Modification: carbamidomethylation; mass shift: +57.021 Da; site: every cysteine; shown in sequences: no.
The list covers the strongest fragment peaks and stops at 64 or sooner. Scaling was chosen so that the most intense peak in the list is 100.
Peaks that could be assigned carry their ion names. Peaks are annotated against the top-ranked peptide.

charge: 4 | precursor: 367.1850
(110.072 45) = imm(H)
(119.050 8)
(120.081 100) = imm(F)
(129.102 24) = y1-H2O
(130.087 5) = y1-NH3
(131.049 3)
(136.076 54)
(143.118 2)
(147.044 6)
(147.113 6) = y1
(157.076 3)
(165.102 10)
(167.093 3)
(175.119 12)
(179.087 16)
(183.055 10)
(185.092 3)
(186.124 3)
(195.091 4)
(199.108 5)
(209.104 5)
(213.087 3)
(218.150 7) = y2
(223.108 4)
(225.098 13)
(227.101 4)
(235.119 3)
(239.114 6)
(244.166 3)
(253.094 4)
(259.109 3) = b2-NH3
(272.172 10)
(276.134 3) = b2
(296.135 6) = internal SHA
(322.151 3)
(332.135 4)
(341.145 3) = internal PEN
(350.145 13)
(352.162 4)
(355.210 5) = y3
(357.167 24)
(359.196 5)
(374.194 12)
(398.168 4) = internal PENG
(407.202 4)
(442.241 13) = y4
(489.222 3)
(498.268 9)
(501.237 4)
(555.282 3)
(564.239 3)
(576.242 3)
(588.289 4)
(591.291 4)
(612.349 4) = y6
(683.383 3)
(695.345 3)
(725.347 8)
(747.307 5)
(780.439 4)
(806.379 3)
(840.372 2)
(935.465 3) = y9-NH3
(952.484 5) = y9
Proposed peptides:
* FQTHPENGLSHAK - 0.99
Explained intensity: 42%
Cleavages seen: 7 of 12
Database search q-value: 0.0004
Neutral mass: 1464.711 Da
Residues whose order the peaks leave open: F1-Q2, T3-H4, P5-N7, G8-L9

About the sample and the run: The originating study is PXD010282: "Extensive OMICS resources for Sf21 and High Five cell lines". Species in the dataset: Spodoptera frugiperda and Trichoplusia ni. Conditions of this sample: strain: Sf21; material: cells; extract: tryptic peptides, high pH reversed-phase prefractionated; method: MaxQuant Andromeda peak list, HCD FTMS. Cleavage enzyme: trypsin. Note that fragments of known charge are reported as if singly charged.